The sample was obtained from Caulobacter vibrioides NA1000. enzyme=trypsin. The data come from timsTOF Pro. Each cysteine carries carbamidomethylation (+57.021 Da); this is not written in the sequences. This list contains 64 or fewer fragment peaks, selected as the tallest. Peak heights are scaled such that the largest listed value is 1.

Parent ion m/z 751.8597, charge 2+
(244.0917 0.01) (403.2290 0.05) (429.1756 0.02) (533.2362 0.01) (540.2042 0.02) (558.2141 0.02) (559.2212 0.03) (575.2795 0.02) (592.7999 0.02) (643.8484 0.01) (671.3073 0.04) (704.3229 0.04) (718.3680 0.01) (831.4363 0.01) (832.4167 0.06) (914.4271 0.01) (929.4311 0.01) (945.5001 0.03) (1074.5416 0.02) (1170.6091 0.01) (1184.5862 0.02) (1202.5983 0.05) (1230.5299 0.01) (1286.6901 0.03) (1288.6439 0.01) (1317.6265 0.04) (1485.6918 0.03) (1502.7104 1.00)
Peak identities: 403.2290 -> y3 +EVR, 575.2795 -> y5 +GD, 704.3229 -> y6 +E, 832.4167 -> y7 +K, 945.5001 -> y8 +I, 1074.5416 -> y9 +E, 1202.5983 -> y10 +Q, 1317.6265 -> y11 +D, 429.1756 -> b4, 558.2141 -> b5 +E, 671.3073 -> b6 +I, 1184.5862 -> y10-H2O, 592.7999 -> y10-H2O++, 540.2042 -> b5-H2O, 1502.7104 -> p
Sequence: GQDQEIKEGDEVR (confident, 99%)
Molecular formula: C60H99N19O26
Matched intensity: 87%
From protein: ATP synthase subunit alpha (atpA, B8H5I2)
Protein's organism: Caulobacter vibrioides
Observed mass: 1501.705 Da
Termini: one end was not made by the enzyme